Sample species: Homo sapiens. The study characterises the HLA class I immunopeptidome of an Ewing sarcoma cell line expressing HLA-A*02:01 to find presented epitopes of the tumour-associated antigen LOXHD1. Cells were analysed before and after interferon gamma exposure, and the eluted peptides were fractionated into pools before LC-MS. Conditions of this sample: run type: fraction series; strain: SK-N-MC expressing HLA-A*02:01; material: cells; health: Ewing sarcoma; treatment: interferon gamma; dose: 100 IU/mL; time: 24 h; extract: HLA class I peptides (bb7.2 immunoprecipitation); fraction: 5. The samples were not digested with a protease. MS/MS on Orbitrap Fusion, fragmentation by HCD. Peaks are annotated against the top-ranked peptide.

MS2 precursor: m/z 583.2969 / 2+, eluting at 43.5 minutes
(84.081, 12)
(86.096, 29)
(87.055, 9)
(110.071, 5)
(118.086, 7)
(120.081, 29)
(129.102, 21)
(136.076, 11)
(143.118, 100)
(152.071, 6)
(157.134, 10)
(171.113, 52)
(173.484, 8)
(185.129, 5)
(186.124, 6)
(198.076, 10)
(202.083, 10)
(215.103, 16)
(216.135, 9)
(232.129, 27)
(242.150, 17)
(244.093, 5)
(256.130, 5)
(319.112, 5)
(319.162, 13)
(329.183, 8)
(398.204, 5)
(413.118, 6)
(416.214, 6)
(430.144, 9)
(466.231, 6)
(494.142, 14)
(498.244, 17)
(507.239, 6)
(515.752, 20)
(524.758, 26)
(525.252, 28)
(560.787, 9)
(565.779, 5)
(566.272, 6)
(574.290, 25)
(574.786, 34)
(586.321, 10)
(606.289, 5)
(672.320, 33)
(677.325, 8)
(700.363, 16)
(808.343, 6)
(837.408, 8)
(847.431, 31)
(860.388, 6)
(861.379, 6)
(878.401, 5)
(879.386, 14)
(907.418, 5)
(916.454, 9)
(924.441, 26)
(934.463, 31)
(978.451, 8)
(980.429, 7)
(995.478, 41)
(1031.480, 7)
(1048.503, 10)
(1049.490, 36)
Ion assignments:
118.086	y1 +V
232.129	y2 +N
319.162	y3 +S
466.231	y4 +F
837.408	y7 +KEN
924.441	y8 +S
995.478	y9 +A
498.244	y9(2+)
171.113	b2 +GL
242.150	b3 +A
329.183	b4 +S
586.321	b6 +KE
700.363	b7 +N
847.431	b8 +F
934.463	b9 +S
1048.503	b10 +N
524.758	b10(2+)
215.103	y2-17
907.418	y8-17
978.451	y9-17
916.454	b9-18
1031.480	b10-17
515.752	b10-18(2+)
143.118	a2
574.290	precursor-18(2+)
574.786	precursor-17(2+)
157.134	internal-LA-28
185.129	internal-LA
202.083	internal-SN
216.135	internal-SK
244.093	internal-EN
416.214	internal-ASKE
84.081	K-17 immonium
86.096	L/I immonium
87.055	N immonium
120.081	F immonium
Suggested sequence: GLASKENFSNV, confident
Matched intensity: 70%
Backbone bonds with an ion: 8 of 10
Taxon: Homo sapiens
Precursor neutral mass: 1164.579 Da
Residues whose order the peaks leave open: G1-L2, K5-E6